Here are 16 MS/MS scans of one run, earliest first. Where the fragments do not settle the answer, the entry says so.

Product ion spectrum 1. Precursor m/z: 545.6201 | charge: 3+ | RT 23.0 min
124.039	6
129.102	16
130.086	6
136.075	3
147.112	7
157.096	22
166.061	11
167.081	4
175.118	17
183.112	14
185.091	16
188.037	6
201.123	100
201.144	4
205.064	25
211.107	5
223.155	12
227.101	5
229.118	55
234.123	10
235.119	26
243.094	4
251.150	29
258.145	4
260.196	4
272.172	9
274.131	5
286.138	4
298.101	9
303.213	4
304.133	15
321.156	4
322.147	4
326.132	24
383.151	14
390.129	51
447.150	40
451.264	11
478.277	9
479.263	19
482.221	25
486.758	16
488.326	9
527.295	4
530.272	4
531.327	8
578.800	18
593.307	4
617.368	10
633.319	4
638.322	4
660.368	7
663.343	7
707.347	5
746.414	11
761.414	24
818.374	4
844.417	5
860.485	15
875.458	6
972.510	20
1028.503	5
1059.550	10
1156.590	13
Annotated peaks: a2+ (201.123); b2+ (229.118); y7+ (972.510); b4+ (479.263); y9++ (578.800); y7++ (486.758); y1-H2O+ (129.102); y9+ (1156.590); y5+ (746.414); a4+ (451.264); y8+ (1059.550); y4+ (617.368); y3+ (488.326); y1+ (147.112); b6+ (663.343); y6+ (875.458); y1-NH3+ (130.086); b2-H2O+ (211.107); y8++ (530.272); y10-H2O++ (638.322); y2+ (303.213)
Top hit: DLLHPSPEEEK(cam)RK (confidence 0.90)
Chemical formula: C70H115N21O24; Theoretical neutral mass: 1633.8424 Da; Mass error: -2.4 ppm; Source protein: Small ribosomal subunit protein eS27 (RPS27, P42677)

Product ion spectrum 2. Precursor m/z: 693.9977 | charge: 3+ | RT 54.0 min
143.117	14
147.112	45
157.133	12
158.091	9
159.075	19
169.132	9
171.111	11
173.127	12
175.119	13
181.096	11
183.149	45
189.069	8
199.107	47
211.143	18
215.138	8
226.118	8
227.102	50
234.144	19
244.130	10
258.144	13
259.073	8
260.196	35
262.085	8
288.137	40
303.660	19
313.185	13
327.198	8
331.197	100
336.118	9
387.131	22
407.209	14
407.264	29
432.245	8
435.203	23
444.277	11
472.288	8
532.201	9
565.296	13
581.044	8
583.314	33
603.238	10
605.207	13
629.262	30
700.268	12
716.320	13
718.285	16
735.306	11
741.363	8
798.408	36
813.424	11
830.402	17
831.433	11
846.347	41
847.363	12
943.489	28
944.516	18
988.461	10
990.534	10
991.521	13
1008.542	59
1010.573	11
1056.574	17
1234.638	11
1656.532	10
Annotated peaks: y9+ (1008.542); y1+ (147.112); b7+ (846.347); y7+ (798.408); y5+ (583.314); internal PC(cam)Q(deam) (387.131); b6+ (718.285); b5+ (605.207); y9-NH3+ (991.521); b6-H2O+ (700.268); y11+ (1234.638); y9-H2O+ (990.534)
Top hit: MPC(cam)Q(deam)SLQPEPINTPTHTK (confidence 0.80)

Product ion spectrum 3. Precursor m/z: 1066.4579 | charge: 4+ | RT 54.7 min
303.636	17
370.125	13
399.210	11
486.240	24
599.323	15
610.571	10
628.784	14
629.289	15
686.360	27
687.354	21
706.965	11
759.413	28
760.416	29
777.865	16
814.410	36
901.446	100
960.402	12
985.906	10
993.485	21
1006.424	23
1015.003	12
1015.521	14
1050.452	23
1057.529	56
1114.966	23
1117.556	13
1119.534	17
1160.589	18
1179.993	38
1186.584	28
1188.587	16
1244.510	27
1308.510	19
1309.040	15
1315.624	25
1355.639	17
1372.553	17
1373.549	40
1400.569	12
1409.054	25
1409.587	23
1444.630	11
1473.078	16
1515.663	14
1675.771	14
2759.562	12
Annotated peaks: y9+ (901.446); y11+ (1057.529); y8+ (814.410); y12+ (1186.584); y6+ (686.360); y13+ (1315.624); y26-NH3++ (1409.054); y4+ (486.240); b19++ (1114.966); b18++ (1050.452); b8+ (1006.424); b22++ (1308.510); b11+ (1355.639); b13++ (777.865); b25++ (1473.078); y5+ (599.323); b10++ iso1 (629.289); b10++ (628.784); y3+ (399.210)
Top hit: YNREGEQEIHVAQGEDDEEEEEEAEEEGVSGASLSSHR as its M+3 isotope (confidence 0.90)
Chemical formula: C171H259N51O77; Theoretical neutral mass: 4258.7919 Da; Source protein: Pericentriolar material 1 protein (PCM1, Q15154)

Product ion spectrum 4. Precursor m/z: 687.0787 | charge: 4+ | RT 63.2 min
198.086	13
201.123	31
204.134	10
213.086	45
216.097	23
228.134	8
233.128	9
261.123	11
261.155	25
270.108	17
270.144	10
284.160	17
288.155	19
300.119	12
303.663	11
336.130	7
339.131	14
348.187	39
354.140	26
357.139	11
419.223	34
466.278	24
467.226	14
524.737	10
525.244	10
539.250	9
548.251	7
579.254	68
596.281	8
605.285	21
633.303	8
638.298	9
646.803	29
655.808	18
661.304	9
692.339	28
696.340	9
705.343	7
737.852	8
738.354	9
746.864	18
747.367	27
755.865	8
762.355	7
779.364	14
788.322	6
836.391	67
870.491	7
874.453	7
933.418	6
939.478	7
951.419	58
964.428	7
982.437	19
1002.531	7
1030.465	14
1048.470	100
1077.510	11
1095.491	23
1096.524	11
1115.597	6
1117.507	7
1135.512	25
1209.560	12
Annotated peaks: y11+ (1048.470); y6+ (579.254); y9+ (836.391); y10+ (951.419); internal PD (213.086); y4+ (348.187); y5+ (419.223); internal TV (201.123); y7+ (692.339); y12+ (1135.512); y3+ (261.155); b2+ (216.097); internal TVS (288.155); internal VSP (284.160); internal PDG (270.108); y11-H2O+ (1030.465); y8+ (779.364); b2-H2O+ (198.086); internal SPD (300.119); b10+ (1096.524); internal SPDG (357.139); y11++ iso1 (525.244); y11++ (524.737); internal TVS-H2O (270.144); y2+ (204.134); y25++++ (633.303); b3-NH3+ (336.130)
Top hit: TNHIGH(ox)TGYVNTVTVSPDGSLC(cam)ASGGK (confidence 0.40); or TNH(ox)IGHTGYVNTVTVSPDGSLC(cam)ASGGK (confidence 0.25)
Positional isomers that this scan does not fully resolve.

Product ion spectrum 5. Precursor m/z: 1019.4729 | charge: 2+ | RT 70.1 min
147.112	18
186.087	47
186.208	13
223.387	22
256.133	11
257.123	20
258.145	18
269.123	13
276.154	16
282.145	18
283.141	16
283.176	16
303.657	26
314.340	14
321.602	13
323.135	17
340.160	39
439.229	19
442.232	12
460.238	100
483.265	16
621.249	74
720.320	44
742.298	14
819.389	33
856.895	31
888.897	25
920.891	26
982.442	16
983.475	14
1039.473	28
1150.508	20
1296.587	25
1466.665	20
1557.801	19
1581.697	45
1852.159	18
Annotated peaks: nothing assigned
Top hit: no peptide assigned

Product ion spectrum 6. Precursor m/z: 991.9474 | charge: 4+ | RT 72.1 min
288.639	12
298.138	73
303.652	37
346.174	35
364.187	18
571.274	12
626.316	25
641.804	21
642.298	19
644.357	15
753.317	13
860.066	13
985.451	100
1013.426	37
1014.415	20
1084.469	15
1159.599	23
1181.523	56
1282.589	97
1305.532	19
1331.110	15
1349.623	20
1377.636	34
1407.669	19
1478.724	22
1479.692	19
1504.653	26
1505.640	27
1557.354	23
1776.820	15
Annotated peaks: y8+ (985.451); y11+ (1282.589); internal EPA (298.138); y5+ (626.316); y13+ (1478.724); y11++ (641.804)
Top hit: LEAEGEAM(ox)EDAAAPGDDRGGTQEPAPVPAEPFDNTTYK as its M+2 isotope (confidence 0.55)

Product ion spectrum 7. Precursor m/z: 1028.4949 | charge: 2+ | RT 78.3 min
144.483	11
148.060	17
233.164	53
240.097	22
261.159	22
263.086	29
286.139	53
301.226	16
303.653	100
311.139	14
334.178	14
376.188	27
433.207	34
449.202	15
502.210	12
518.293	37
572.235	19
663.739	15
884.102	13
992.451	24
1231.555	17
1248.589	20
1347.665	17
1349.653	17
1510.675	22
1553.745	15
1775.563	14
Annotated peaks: internal LDG (286.139); a2+ (233.164); b4+ (433.207); y2+ (263.086); b3+ (376.188); y13+ (1510.675); b2+ (261.159); y11+ (1248.589); y5-H2O+ (572.235); b12-H2O+ (1349.653); y1+ (148.060); y11-NH3+ (1231.555); y12+ (1347.665); internal DGIY (449.202); internal GIY (334.178)
Top hit: FLDGIYVSEK(cam)GTVQQADE (confidence 0.40)

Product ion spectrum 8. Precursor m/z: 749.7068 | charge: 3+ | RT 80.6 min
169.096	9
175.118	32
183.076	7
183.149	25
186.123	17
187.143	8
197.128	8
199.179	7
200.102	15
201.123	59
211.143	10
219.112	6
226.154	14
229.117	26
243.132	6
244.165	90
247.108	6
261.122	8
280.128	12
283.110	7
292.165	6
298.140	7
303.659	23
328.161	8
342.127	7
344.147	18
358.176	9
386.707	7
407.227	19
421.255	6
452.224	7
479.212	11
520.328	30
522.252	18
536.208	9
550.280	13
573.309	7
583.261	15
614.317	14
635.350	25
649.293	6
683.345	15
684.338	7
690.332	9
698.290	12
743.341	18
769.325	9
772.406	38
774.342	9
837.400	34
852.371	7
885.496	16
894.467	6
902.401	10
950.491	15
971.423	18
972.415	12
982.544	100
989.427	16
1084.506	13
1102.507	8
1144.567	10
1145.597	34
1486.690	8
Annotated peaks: y8+ (982.544); a2+ (201.123); y6+ (772.406); y9+ (1145.597); y1+ (175.118); y4+ (520.328); b2+ (229.117); y5+ (635.350); internal PL-CO (183.149); b8-H2O+ (971.423); b8+ (989.427); y7+ (885.496); b5+ (614.317); b9-H2O+ (1084.506); b8-NH3+ (972.415); internal PL (211.143); b7+ (902.401); b6+ (774.342); b9+ (1102.507); internal YP (261.122); y6++ (386.707); y9++ (573.309); internal IE (243.132); y3+ (421.255)
Top hit: DIEK(cam)AC(cam)QSIYPLHDVFVR (confidence 0.70)

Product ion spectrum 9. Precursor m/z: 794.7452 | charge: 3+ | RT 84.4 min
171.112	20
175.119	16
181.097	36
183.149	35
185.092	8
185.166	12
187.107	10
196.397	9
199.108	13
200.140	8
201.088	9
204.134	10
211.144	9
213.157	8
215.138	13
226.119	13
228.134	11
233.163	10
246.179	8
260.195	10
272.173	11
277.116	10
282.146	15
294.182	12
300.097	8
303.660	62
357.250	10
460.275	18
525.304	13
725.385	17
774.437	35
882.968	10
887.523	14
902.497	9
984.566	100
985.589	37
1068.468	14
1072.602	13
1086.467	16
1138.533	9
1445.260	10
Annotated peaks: y10+ (984.566); y8+ (774.437); y4+ (460.275); b10+ (1086.467); b10-H2O+ (1068.468); y9+ (887.523); internal PLGSAV (525.304); y2+ (260.195)
Top hit: YSMKTSSAETPTIPLGSAVEAIK as its M+1 isotope (confidence 0.90)
Chemical formula: C104H173N25O36S; Theoretical neutral mass: 2380.2196 Da; Source protein: MICOS complex subunit MIC60 (IMMT, Q16891)

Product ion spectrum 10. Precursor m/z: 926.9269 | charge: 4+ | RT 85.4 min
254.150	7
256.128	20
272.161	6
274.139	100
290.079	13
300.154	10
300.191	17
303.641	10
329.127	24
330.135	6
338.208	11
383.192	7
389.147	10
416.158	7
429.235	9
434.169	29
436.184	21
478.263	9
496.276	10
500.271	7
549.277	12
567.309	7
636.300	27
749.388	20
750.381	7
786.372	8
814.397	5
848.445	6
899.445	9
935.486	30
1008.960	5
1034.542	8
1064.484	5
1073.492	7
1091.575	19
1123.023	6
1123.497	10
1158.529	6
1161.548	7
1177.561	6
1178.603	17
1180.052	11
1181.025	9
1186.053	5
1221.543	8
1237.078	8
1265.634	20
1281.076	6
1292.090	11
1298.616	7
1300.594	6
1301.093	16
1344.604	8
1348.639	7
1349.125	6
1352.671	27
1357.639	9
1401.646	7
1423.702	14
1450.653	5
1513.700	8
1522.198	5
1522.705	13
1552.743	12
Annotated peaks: y3+ (274.139); y4+ (434.169); internal C(cam)PA (329.127); y3-H2O+ (256.128); b24++ (1301.093); b29++ iso1 (1522.705); b3-H2O+ (338.208); b24-H2O++ (1292.090); b5-H2O+ (496.276); internal VEC(cam) (389.147); internal AVE (300.154); b25++ (1357.639); b29-NH3++ (1513.700); b25-H2O++ (1348.639); y4-H2O+ (416.158); internal LGT-H2O (254.150); b6-H2O+ (567.309); b22-NH3++ (1177.561); b25-NH3++ (1349.125); internal LGT (272.161); y30+++ (1064.484); b29++ (1522.198)
Top hit: EILGTAQSVGC(cam)N(deam)VDGRHPHDIIDDINSGAVEC(cam)PAS (confidence 0.30); or EILGTAQSVGC(cam)NVDGR(cit)HPHDIIDDINSGAVEC(cam)PAS (confidence 0.15); or EILGTAQ(deam)SVGC(cam)NVDGRHPHDIIDDINSGAVEC(cam)PAS (confidence 0.10)
Positional isomers that this scan does not fully resolve.

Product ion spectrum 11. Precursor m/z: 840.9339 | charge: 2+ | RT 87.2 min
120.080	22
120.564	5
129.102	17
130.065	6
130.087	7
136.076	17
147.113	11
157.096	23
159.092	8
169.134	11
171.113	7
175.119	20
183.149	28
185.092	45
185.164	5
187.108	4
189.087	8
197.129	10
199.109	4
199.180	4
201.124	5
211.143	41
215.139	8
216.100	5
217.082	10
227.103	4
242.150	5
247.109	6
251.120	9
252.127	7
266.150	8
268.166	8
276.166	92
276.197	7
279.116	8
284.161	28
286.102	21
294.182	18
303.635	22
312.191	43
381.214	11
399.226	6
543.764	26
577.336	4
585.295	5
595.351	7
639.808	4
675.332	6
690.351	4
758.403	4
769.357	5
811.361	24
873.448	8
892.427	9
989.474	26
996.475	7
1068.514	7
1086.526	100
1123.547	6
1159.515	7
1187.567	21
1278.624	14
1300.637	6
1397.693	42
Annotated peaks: nothing assigned
Top hit: unidentified

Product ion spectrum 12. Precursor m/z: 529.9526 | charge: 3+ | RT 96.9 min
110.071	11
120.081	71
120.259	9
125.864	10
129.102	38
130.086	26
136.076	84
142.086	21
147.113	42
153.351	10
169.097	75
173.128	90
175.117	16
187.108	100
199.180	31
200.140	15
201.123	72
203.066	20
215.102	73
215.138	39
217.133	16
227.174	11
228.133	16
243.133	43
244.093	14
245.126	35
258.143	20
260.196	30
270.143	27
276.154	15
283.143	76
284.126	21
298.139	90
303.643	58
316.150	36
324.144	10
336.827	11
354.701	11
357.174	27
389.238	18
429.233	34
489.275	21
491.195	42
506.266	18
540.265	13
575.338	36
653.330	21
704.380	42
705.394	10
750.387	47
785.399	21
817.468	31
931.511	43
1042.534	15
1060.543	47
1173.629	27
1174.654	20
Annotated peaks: a2+ (187.108); internal DSL-H2O (298.139); b2+ (215.102); y8+ (1060.543); y7+ (931.511); y1+ (147.113); y5+ (704.380); y1-H2O+ (129.102); internal DSL (316.150); y4+ (575.338); internal LEK(cm) (429.233); y6+ (817.468); y9+ (1173.629); internal LEN (357.174); y1-NH3+ (130.086); b3-H2O+ (284.126); y2-H2O+ (258.143); y3+ (389.238); y8-H2O+ (1042.534); y2+ (276.154)
Top hit: VDSLLENLEK(cm)IEK (confidence 0.75)

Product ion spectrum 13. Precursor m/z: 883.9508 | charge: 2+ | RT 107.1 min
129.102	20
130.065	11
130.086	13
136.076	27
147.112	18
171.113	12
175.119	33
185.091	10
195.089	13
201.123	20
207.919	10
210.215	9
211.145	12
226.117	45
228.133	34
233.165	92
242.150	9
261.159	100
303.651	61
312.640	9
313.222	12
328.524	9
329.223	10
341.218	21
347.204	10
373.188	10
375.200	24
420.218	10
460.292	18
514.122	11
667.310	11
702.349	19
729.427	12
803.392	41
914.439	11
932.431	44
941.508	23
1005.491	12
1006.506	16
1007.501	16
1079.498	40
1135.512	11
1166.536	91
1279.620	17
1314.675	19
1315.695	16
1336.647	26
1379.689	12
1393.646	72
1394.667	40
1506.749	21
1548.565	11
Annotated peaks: b2+ (261.159); a2+ (233.165); y10+ (1166.536); y13+ (1393.646); y8+ (932.431); y7+ (803.392); y9+ (1079.498); internal IGG (228.133); y1+ (175.119); y12+ (1336.647); y14+ (1506.749); internal IGGL (341.218); internal LS (201.123); y6+ (702.349); y11+ (1279.620); internal IG (171.113); y8-H2O+ (914.439)
Top hit: LFIGGLSFETTD(-h2o)ESLR (confidence 0.55); or LFIGGLSFETT(-h2o)DESLR (confidence 0.15); or LFIGGLSFETTDE(-h2o)SLR (confidence 0.10); or LFIGGLSFETTDES(-h2o)LR (confidence 0.10)
Positional isomers that this scan does not fully resolve.

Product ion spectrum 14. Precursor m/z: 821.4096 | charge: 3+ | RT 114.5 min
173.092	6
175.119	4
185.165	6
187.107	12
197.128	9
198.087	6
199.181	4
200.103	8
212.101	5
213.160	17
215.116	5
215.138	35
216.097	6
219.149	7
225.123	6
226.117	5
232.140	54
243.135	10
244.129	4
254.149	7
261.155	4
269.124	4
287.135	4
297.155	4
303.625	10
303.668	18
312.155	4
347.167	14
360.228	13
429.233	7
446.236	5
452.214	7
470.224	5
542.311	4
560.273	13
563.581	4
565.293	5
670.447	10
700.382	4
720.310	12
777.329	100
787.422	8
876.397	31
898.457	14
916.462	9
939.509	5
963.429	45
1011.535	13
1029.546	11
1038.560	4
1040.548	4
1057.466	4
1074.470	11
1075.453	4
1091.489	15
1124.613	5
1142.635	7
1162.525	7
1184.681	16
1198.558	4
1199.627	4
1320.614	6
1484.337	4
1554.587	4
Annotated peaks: y7+ (777.329); y2+ (232.140); y9+ (963.429); a2+ (215.138); y8+ (876.397); y10+ (1091.489); b8-H2O+ (898.457); y3+ (347.167); y5+ (560.273); b9-H2O+ (1011.535); y6+ (720.310); internal SV (187.107); b9+ (1029.546); y10-NH3+ (1074.470); b2+ (243.135); b8+ (916.462); b7+ (787.422); internal AQ (200.103); internal IK(cm)E (429.233); b10+ (1142.635); y11+ (1162.525); internal TA (173.092); internal QS-H2O (198.087); internal QS (216.097); b2-H2O+ (225.123); internal SVG-H2O (226.117); b5-H2O+ (470.224); b10-H2O+ (1124.613); y4+ (446.236); y2-NH3+ (215.116); b3-H2O+ (312.155); internal AQS (287.135); y1+ (175.119); internal AQS-H2O (269.124); internal SVG (244.129)
Top hit: ELSGTIK(cm)EILGTAQSVGC(cam)NVDGR (confidence 0.70)

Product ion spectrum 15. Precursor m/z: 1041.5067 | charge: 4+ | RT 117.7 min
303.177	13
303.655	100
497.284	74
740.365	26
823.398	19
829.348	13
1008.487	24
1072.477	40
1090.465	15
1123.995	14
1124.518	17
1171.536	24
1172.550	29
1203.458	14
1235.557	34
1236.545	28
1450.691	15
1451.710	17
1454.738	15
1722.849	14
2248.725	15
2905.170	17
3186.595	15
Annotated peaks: y5+ (497.284); y10+ (1072.477); y11+ (1235.557); y7+ (740.365); y10-CH4SO+ (1008.487); y14-CH4SO+ (1454.738); y30-H2O+ (3186.595); b7+ (829.348); y3+ (303.177)
Top hit: EGNDLYHEMIESGVINLKDATSKVALVYGQM(ox)NEPPGAR as its M+1 isotope (confidence 0.35); or EGNDLYHEMIESGVIN(deam)LKDATSKVALVYGQM(ox)NEPPGAR (confidence 0.15); or EGN(deam)DLYHEMIESGVINLKDATSKVALVYGQM(ox)NEPPGAR (confidence 0.10)
Either deamidation, or the instrument picked a heavier isotope.

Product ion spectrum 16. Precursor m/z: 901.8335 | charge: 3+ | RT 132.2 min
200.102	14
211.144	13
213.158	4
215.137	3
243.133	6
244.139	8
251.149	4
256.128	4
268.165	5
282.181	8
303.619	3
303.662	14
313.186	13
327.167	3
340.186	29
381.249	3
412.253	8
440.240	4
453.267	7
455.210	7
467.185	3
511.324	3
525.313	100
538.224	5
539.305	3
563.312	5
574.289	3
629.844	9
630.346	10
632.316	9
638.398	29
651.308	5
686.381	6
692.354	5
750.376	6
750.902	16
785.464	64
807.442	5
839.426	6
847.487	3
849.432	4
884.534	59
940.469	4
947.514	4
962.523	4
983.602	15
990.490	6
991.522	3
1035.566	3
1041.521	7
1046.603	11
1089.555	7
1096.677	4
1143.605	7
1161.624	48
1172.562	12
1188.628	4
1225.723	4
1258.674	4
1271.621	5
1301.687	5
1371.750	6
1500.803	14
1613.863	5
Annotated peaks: b11+ (1161.624); internal PIE (340.186); b14++ (750.902); b14+ (1500.803); b2+ (200.102); b3+ (313.186); b10+ (1046.603); b12++ iso1 (630.346); y5+ (632.316); b12++ (629.844); b4+ (412.253); internal DPIE (455.210); b11-H2O+ (1143.605); internal PIEL (453.267); b13+ (1371.750); b13++ (686.381); b15++ (807.442); b15+ (1613.863); b9+ (947.514); b12+ (1258.674); b5+ (511.324); internal HDVD (467.185); y8+ (991.522)
Top hit: AQLVVIAHDVDPIELVVFLP(ox)ALC(cam)R (confidence 0.70)

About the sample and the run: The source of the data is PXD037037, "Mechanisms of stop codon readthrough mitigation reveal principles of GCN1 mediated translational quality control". The study covers Caenorhabditis elegans and Homo sapiens. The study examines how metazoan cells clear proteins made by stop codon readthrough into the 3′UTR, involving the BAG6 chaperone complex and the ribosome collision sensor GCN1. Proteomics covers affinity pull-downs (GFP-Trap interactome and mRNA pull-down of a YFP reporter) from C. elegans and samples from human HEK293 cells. Proteins were digested with trypsin. Fragmentation by HCD; spectra measured on Q Exactive HF.